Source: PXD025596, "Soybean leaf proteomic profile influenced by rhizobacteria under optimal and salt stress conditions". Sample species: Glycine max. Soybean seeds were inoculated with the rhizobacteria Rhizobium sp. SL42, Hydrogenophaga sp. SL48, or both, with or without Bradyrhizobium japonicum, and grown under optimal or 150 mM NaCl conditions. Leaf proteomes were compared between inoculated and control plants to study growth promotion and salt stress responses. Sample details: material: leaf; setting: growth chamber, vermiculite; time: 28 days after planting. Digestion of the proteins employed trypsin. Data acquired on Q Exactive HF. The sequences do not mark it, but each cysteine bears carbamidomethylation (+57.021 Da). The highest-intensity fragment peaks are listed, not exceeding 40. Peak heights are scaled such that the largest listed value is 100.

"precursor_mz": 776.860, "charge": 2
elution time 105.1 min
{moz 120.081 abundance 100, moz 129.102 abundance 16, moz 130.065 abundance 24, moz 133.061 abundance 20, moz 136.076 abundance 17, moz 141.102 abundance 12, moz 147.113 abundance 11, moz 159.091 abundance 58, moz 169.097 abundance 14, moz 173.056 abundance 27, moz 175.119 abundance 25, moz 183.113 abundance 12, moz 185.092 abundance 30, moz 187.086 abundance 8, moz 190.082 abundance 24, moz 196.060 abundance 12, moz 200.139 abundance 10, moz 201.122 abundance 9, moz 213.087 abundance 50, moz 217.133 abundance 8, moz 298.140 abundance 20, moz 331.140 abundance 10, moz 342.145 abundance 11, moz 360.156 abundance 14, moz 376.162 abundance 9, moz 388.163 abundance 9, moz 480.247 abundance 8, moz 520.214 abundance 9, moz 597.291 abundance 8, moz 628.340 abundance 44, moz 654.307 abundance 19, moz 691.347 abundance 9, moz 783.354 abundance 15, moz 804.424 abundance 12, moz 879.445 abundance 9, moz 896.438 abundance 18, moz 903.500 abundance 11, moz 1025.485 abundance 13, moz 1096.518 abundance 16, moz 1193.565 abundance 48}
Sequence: DPFPAELESSFGEK
Assignment confidence: 0.99
Modified residues: none
Chemical formula: C70H101N15O25
Calculated monoisotopic mass: 1551.7093 Da
Explained intensity: 53%
Backbone bonds with an ion: 9 of 13
Identified fragments:
y(1): 147.113
y(4): 480.247
y(6): 654.307
y(7): 783.354
y(8): 896.438
y(9): 1025.485
y(10): 1096.518
y(11): 1193.565
y(11)++: 597.291
b(2): 213.087
b(3): 360.156
y(1)-H2O: 129.102
b(3)-H2O: 342.145
a(2): 185.092
internal PA-CO: 141.102
internal PA: 169.097
internal PAE: 298.140
imm(F): 120.081